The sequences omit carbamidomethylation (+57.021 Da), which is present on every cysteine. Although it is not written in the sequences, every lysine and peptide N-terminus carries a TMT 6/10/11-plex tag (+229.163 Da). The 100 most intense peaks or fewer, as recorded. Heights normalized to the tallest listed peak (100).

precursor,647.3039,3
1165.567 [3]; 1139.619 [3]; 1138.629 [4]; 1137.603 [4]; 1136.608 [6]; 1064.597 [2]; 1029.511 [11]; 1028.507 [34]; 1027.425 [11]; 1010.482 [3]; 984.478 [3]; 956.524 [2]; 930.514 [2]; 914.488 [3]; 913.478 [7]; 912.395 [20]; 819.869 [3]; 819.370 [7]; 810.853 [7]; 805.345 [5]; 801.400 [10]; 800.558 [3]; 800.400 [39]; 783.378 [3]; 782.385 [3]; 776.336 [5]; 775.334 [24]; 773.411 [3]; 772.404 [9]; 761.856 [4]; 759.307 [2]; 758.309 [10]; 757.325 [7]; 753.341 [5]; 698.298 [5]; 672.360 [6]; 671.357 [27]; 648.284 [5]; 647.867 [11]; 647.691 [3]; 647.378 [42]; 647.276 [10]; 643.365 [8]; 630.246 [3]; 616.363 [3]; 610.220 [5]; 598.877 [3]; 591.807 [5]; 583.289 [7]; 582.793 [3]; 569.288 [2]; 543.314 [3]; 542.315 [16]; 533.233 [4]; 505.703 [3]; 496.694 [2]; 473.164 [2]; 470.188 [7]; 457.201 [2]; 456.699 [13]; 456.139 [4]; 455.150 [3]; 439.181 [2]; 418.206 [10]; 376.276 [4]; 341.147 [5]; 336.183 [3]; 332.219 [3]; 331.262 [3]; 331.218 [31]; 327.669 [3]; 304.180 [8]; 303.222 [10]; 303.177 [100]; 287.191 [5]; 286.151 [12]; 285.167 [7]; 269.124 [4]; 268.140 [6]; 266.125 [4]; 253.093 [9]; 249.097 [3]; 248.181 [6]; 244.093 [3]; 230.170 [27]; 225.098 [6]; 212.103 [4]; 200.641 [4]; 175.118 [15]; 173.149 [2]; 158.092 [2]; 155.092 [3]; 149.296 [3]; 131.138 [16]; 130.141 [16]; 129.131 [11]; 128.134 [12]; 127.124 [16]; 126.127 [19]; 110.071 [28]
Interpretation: TPNEEIDHQNDDQR
Probability correct: 99%
Other possibilities: none close
Precursor error: +1.5 ppm | Protein match: Dedicator of cytokinesis protein 7 (Dock7, Q8R1A4) | Taxon: Mus musculus | Precursor neutral mass: 1938.890 Da | Order not shown by the fragments: P2-N3, Q9-N10
Marked peaks: 175.118 is y1 +R, 303.177 is y2 +Q, 418.206 is y3 +D, 533.233 is y4 +D, 775.334 is y6 +QN, 912.395 is y7 +H, 456.699 is y7(2+), 1027.425 is y8 +D, 805.345 is y13(2+), 331.218 is b1 +T, 542.315 is b3 +PN, 671.357 is b4 +E, 800.400 is b5 +E, 913.478 is b6 +I, 1028.507 is b7 +D, 1165.567 is b8 +H, 583.289 is b8(2+), 761.856 is b11(2+) +QND, 819.370 is b12(2+) +D, 158.092 is y1-NH3, 285.167 is y2-H2O, 286.151 is y2-NH3, 630.246 is y5-NH3, 757.325 is y6-H2O, 758.309 is y6-NH3, 505.703 is y8-NH3(2+), 782.385 is b5-H2O, 783.378 is b5-NH3, 753.341 is b11-NH3(2+), 810.853 is b12-NH3(2+), 303.222 is a1, 643.365 is a4, 772.404 is a5, 212.103 is int(PN), 225.098 is int(DH-CO), 244.093 is int(NE), 253.093 is int(DH), 266.125 is int(HQ), 341.147 is int(PNE), 470.188 is int(PNEE), 473.164 is int(QNDD), 698.298 is int(PNEEID), 110.071 is H immonium, 230.170 is cleaved tag, 126.127 is reporter, 127.124 is reporter, 128.134 is reporter, 129.131 is reporter, 130.141 is reporter, 131.138 is reporter, 304.180 is y2 M+1, 332.219 is b1 M+1, 457.201 is y7(2+) M+1, 543.314 is b3 M+1, 672.360 is b4 M+1, 759.307 is y6-NH3 M+1, 773.411 is a5 M+1, 776.336 is y6 M+1, 801.400 is b5 M+1, 819.869 is b12(2+) M+1, 914.488 is b6 M+1, 1029.511 is b7 M+1

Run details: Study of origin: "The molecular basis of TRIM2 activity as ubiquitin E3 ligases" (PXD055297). Organisms in this study: Homo sapiens and Mus musculus. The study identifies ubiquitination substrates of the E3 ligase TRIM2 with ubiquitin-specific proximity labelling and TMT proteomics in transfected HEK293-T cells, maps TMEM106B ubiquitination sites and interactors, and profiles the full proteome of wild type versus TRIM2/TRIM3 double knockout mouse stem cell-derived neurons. The peptides come from proteins digested with trypsin. The fragments were produced by HCD.